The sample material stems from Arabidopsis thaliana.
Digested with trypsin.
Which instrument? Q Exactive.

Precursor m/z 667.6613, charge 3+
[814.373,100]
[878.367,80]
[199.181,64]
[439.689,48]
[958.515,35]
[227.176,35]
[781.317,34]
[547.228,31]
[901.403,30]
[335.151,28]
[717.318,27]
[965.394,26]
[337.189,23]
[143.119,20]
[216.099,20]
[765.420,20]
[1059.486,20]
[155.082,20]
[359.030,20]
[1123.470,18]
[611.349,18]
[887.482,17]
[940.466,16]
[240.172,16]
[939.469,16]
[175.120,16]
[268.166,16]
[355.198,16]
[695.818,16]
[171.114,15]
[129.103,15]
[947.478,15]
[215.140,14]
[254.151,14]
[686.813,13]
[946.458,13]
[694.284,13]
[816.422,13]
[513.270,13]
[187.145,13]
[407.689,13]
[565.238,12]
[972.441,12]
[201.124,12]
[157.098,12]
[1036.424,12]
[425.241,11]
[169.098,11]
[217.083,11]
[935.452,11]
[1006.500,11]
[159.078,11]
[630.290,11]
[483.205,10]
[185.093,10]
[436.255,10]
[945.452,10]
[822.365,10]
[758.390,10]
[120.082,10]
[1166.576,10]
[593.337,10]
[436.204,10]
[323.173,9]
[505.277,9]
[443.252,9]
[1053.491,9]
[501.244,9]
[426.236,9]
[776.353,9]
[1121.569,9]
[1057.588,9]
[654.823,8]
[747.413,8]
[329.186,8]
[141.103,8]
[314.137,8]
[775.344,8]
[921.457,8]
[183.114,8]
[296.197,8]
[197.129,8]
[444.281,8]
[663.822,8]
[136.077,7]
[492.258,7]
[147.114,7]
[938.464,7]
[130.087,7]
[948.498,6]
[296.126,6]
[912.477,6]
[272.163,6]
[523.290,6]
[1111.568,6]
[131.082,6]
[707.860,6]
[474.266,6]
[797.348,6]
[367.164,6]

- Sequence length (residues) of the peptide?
  Peptide length = 19 residues.

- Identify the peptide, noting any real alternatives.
  LLSEPAPGISASPSEENM[+15.9949]R
Assignment confidence: very strong
Other candidates: none in contention

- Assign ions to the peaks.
  y1	175.12
y3	436.20
y4	565.24
y5	694.28
y6	781.32
y7	878.37
y7^2	439.69
y8	965.39
y8^2	483.21
y9	1036.42
y10	1123.47
y13^2	695.82
b2	227.18
b4	443.25
b6	611.35
b8	765.42
y4-CH4SO	501.24
y4-H2O	547.23
y5-CH4SO	630.29
y6-CH4SO	717.32
y7-CH4SO	814.37
y7-CH4SO^2	407.69
y8-CH4SO	901.40
y9-CH4SO	972.44
y13-CH4SO^2	663.82
y13-H2O^2	686.81
y18-H2O^2	935.45
b3-H2O	296.20
b4-H2O	425.24
b6-H2O	593.34
b8-H2O	747.41
a2	199.18
int ISA-H2O	254.15
int PGI	268.17
int ISA	272.16
int SEP-H2O	296.13
int SEP	314.14
int PAPG	323.17
int PGIS	355.20
int PGISA	426.24
int PAPGI	436.26
int PGISAS	513.27
int PAPGIS	523.29

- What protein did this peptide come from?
  Ubiquitin-conjugating enzyme E2 36 (UBC36, Q9FZ48), residues 17 to 35.

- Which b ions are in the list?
  b2, b4, b6 and b8.